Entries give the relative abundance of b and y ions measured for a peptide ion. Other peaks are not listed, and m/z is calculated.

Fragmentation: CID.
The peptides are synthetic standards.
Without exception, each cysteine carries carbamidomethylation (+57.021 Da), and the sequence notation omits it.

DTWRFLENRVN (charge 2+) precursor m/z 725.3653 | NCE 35
217.0819 1 b2
232.1292 1 y2
316.1616 1 y5²⁺
388.2303 2 y3
403.1612 1 b3
410.2110 1 b6²⁺
446.2378 1 y7²⁺
474.7323 1 b7²⁺
502.2732 19 y4
524.2883 1 y8²⁺
531.7538 1 b8²⁺
559.2623 6 b4
609.8044 29 b9²⁺
617.3280 3 y9²⁺
631.3158 4 y5
659.3386 100 b10²⁺
667.8518 60 y10²⁺
706.3307 4 b5
744.3999 4 y6
819.4148 8 b6
891.4683 11 y7
948.4574 38 b7
1047.5695 1 y8
1062.5004 3 b8
1218.6014 1 b9
1317.6698 1 b10
1334.6964 1 y10

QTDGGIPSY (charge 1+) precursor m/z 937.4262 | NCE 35
269.1132 1 y2
345.1405 2 b3
366.1660 47 y3
402.1619 1 b4
459.1834 5 b5
479.2500 5 y4
536.2715 7 y5
572.2675 100 b6
593.2930 2 y6
669.3203 2 b7
708.3199 3 y7
756.3522 9 b8
809.3676 1 y8

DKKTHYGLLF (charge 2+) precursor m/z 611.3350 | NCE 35
244.1292 3 b2
279.1703 9 y2
305.6690 1 b5²⁺
372.2242 2 b3
375.2027 1 y6²⁺
387.2007 1 b6²⁺
392.2544 1 y3
415.7114 1 b7²⁺
449.2758 2 y4
472.2534 13 b8²⁺
473.2718 3 b4
489.7740 2 y8²⁺
528.7955 100 b9²⁺
553.8215 61 y9²⁺
749.3981 8 y6
773.3940 11 b6
830.4155 3 b7
850.4457 10 y7
943.4996 17 b8
978.5407 18 y8
1056.5836 4 b9

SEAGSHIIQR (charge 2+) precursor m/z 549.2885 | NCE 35
175.1190 6 y1
217.0819 13 b2
285.1194 1 b6²⁺
288.1190 4 b3
303.1775 12 y2
333.7059 11 y5²⁺
345.1405 1 b4
377.2219 5 y6²⁺
398.2034 1 b8²⁺
405.7327 19 y7²⁺
416.2616 37 y3
432.1725 8 b5
441.2512 100 y8²⁺
505.7725 6 y9²⁺
529.3456 30 y4
569.2314 10 b6
666.4045 29 y5
682.3155 16 b7
753.4366 11 y6
795.3995 10 b8
810.4581 20 y7
881.4952 18 y8
923.4581 8 b9
1010.5378 1 y9